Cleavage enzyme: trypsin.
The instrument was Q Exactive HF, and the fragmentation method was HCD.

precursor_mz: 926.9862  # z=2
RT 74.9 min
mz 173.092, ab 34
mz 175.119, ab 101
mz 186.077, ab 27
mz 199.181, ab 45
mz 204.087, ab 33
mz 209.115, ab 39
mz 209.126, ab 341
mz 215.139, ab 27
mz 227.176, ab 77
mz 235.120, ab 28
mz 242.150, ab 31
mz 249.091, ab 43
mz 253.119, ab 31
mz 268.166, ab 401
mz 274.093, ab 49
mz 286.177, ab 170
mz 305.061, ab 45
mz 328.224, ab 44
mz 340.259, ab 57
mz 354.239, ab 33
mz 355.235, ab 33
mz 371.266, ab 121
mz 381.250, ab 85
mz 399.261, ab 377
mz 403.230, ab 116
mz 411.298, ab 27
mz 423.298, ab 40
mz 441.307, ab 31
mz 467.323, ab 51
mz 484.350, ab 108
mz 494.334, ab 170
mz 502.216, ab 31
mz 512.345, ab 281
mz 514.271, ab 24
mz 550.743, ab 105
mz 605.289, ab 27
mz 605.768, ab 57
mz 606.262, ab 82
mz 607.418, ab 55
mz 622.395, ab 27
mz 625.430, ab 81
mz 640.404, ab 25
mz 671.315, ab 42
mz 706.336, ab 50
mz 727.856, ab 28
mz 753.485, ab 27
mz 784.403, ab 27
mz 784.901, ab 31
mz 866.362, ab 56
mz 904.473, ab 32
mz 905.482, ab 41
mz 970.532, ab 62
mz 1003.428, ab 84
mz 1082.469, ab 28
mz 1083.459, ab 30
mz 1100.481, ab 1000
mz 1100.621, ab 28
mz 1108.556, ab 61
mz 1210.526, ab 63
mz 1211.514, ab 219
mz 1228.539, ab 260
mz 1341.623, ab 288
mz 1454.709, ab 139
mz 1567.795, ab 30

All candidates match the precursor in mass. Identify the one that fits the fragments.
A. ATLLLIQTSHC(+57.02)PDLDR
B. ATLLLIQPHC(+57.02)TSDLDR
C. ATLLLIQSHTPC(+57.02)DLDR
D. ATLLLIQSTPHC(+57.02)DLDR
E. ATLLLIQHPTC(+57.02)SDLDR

Answer: B
b and y ions matched: 17 for A, 22 for B, 17 for C, 17 for D and 19 for E.

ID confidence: secure
Identified fragments: 175.119 = y1 | 403.230 = y3 | 605.289 = y5 | 706.336 = y6 | 866.362 = y7 | 1003.428 = y8 | 502.216 = y8++ | 1100.481 = y9 | 550.743 = y9++ | 1228.539 = y10 | 1341.623 = y11 | 671.315 = y11++ | 1454.709 = y12 | 727.856 = y12++ | 1567.795 = y13 | 784.403 = y13++ | 173.092 = b2 | 286.177 = b3 | 399.261 = b4 | 512.345 = b5 | 625.430 = b6 | 753.485 = b7 | 1082.469 = y9-H2O | 1083.459 = y9-NH3 | 1210.526 = y10-H2O | 1211.514 = y10-NH3 | 605.768 = y10-H2O++ | 606.262 = y10-NH3++ | 268.166 = b3-H2O | 381.250 = b4-H2O | 494.334 = b5-H2O | 607.418 = b6-H2O | 371.266 = a4 | 484.350 = a5 | 199.181 = internal LL-CO | 215.139 = internal TL | 227.176 = internal LL | 235.120 = internal PH | 242.150 = internal IQ | 328.224 = internal TLL | 340.259 = internal LLL | 355.235 = internal LIQ | 441.307 = internal TLLL | 784.901 = y13++ 13C